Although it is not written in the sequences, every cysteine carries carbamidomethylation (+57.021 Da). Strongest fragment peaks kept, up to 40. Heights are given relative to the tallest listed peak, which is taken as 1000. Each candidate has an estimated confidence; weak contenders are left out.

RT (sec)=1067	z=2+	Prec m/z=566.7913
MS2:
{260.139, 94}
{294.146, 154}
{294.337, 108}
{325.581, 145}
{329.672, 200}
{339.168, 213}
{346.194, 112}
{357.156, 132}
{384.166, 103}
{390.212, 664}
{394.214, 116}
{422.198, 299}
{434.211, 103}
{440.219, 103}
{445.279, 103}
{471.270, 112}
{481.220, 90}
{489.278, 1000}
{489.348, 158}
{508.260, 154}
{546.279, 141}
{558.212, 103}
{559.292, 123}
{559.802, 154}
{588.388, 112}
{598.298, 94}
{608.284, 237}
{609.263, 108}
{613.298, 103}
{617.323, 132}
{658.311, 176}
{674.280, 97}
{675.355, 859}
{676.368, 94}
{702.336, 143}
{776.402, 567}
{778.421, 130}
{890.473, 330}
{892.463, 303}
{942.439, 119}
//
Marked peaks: 390.21 = y3 | 489.28 = y4 | 675.36 = y5 | 776.40 = y6 | 471.27 = y4-H2O | 329.67 = y5-NH3++ | 339.17 = b3-H2O | 440.22 = b4-H2O
ID: EINTWVSQR 99%
Modifications: none
Molecular formula: C49H77N15O16
Calculated mass: 1131.5673 Da
Intensity explained: 45%
Backbone bonds with an ion: 4 of 8
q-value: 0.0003
Observed mass: 1131.568 Da

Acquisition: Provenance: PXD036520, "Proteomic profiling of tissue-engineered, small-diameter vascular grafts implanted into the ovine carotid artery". Species sampled: Ovis aries. Proteomic profiling of biodegradable small-diameter tissue-engineered vascular grafts explanted from the sheep carotid artery after long-term implantation, to find molecular signatures of graft remodelling or failure. Grafts are compared with intact contralateral carotid arteries from the same animals. The protease used was trypsin. Spectrometer: timsTOF Pro.